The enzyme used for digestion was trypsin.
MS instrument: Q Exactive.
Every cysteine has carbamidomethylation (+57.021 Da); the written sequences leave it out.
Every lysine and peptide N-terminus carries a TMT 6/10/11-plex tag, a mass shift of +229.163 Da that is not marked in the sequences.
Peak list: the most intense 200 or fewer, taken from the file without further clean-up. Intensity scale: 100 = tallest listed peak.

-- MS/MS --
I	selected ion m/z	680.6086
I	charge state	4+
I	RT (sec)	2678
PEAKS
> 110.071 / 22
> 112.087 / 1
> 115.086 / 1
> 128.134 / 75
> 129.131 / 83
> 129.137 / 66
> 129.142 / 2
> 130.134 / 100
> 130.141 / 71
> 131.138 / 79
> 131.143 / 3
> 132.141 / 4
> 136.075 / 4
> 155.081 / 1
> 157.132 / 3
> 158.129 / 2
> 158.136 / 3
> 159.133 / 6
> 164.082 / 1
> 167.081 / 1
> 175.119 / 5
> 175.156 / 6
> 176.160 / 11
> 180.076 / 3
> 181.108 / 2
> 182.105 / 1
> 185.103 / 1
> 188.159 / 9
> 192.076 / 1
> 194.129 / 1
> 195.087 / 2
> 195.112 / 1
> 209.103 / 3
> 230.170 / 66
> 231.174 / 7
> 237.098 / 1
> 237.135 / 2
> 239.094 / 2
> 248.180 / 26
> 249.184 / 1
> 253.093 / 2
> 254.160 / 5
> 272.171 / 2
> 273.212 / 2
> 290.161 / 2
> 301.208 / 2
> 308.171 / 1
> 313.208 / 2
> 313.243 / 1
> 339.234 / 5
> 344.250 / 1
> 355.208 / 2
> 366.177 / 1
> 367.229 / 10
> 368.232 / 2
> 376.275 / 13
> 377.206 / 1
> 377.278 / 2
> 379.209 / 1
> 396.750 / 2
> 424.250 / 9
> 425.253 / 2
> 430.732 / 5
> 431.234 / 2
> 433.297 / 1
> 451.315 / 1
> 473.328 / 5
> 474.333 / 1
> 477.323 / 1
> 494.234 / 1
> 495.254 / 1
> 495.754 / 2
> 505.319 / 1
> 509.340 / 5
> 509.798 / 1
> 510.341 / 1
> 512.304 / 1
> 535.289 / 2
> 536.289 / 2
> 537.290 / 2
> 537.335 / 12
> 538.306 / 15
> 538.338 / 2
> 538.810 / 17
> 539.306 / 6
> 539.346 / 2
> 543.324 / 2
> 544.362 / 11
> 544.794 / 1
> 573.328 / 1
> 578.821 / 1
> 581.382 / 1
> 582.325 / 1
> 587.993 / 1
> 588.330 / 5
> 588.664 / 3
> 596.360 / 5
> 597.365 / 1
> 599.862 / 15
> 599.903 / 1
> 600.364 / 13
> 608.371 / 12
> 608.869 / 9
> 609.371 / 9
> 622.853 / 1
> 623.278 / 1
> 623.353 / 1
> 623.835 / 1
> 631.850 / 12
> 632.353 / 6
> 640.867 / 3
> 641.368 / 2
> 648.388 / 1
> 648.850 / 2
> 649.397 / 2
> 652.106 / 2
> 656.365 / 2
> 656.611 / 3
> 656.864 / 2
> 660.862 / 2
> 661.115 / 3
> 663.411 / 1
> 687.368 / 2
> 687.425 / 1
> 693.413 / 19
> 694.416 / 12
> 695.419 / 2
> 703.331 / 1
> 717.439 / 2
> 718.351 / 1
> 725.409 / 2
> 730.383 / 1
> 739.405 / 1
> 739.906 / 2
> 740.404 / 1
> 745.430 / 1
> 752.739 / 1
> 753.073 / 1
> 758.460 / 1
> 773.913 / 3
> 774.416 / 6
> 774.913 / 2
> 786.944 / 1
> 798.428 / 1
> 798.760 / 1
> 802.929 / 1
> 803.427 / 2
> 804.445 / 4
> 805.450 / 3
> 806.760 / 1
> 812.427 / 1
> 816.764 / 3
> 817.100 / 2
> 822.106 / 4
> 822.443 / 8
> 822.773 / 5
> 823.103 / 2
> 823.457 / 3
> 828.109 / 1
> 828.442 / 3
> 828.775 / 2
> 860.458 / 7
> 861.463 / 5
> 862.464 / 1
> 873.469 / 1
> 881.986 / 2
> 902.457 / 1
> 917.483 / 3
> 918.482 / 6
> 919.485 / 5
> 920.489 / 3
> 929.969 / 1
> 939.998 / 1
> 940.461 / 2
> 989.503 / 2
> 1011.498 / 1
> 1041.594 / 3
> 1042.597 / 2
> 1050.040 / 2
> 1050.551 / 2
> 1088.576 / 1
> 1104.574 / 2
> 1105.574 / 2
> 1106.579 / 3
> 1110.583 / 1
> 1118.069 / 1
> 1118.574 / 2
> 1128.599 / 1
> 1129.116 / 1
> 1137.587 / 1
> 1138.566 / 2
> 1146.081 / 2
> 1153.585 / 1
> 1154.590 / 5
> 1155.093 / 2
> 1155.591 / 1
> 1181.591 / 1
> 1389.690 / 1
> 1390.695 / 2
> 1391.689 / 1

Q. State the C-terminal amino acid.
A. Lysine, symbol K.

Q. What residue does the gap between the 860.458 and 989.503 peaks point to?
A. The gap comes to 129.045. The residue that fits is glutamate (E), residue mass 129.043.

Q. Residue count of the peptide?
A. Peptide length = 17 residues.

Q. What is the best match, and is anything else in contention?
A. HGLAHDEMKS[Phospho]PREPGYK [confident]

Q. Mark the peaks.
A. 376.275 y1 | 596.360 y3 | 693.413 y4 | 538.306 y7^2 | 367.229 b1 | 424.250 b2 | 537.335 b3 | 608.371 b4 | 745.430 b5 | 860.458 b6 | 430.732 b6^2 | 989.503 b7 | 495.254 b7^2 | 739.405 b9^2 | 804.445 y5-18 | 773.913 b10-98^2 | 339.234 a1 | 509.340 a3 | 717.439 a5 | 379.209 int. GLAH | 110.071 immonium H | 112.087 immonium R-17 | 136.075 immonium Y | 230.170 whole tag | 128.134 reporter ion | 129.131 reporter ion | 129.137 reporter ion | 129.142 reporter ion | 130.134 reporter ion | 130.141 reporter ion | 131.138 reporter ion | 131.143 reporter ion | 132.141 reporter ion M+1 | 231.174 whole tag M+1 | 368.232 b1 M+1 | 377.278 y1 M+1 | 425.253 b2 M+1 | 431.234 b6^2 M+1 | 510.341 a3 M+1 | 538.338 b3 M+1 | 538.810 y7^2 M+1 | 539.306 y7^2 M+2 | 597.365 y3 M+1 | 609.371 b4 M+1 | 694.416 y4 M+1 | 695.419 y4 M+2 | 739.906 b9^2 M+1 | 740.404 b9^2 M+2 | 805.450 y5-18 M+1 | 861.463 b6 M+1 | 862.464 b6 M+2

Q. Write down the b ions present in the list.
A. b1, b2, b3, b4, b5, b6, b7 and b9.

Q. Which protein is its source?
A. Thyroid hormone receptor-associated protein 3 (THRAP3, Q9Y2W1), residues 689 to 705.

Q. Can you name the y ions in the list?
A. y1, y3, y4 and y7.

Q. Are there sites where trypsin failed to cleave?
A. 2; cleavage was missed after K9 and R12.